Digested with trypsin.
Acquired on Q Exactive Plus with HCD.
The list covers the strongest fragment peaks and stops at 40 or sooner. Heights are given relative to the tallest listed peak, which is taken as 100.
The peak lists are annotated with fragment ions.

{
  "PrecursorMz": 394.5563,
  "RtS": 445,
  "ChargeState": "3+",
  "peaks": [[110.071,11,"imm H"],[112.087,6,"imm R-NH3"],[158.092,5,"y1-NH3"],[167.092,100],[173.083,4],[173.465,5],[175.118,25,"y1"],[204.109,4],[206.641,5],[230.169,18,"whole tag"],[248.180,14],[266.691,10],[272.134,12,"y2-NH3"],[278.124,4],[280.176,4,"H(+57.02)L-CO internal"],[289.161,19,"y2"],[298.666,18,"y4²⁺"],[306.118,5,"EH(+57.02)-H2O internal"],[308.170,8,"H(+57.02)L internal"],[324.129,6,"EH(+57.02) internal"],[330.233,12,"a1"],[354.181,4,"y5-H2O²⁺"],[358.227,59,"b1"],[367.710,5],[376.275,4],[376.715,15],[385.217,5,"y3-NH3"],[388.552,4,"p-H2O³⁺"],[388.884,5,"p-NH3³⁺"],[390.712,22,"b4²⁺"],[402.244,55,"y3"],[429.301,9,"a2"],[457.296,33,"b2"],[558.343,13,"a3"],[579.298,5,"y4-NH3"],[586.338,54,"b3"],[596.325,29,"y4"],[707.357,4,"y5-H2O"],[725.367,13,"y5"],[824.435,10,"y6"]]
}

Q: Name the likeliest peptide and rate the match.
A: (+229.16)-QVEH(+57.02)LNR
Confidence in the match: strong

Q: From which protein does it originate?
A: UTP--glucose-1-phosphate uridylyltransferase (CTHT_0053750, G0SBJ0, Chaetomium thermophilum), residues 241 to 247.

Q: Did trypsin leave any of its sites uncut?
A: None.

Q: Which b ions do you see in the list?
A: b1, b2, b3 and b4.